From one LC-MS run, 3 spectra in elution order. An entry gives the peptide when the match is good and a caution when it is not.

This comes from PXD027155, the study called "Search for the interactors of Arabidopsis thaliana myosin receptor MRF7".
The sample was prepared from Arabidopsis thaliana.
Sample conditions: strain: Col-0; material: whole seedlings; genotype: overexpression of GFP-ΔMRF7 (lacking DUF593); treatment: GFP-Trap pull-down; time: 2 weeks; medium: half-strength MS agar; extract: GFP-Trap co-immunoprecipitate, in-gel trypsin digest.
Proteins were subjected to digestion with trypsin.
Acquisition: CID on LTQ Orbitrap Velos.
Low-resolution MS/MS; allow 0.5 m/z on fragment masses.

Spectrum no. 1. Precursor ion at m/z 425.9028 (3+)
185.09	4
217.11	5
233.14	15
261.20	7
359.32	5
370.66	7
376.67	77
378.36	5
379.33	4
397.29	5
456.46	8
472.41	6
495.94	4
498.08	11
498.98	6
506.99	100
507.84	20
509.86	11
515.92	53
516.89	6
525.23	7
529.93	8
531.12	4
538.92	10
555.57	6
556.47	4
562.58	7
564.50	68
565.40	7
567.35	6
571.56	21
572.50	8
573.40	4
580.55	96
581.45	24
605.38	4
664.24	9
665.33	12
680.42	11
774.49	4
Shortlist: unknown

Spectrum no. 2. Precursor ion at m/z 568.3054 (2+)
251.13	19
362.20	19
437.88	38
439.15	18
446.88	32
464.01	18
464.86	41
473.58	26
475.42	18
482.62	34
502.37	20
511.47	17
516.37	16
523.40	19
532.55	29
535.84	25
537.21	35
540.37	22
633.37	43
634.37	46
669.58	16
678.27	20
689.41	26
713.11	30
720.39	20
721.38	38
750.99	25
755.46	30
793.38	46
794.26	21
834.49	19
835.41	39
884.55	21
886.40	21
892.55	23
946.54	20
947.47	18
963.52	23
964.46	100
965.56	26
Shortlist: none found

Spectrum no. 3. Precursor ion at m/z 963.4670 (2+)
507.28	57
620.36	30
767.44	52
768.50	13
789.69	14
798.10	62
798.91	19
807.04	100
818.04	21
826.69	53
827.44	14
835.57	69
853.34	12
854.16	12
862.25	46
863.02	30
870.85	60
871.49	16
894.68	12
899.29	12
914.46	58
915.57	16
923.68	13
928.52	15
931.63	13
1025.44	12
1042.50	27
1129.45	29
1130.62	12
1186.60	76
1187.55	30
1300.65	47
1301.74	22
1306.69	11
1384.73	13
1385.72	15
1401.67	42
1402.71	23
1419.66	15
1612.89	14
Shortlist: no peptide assigned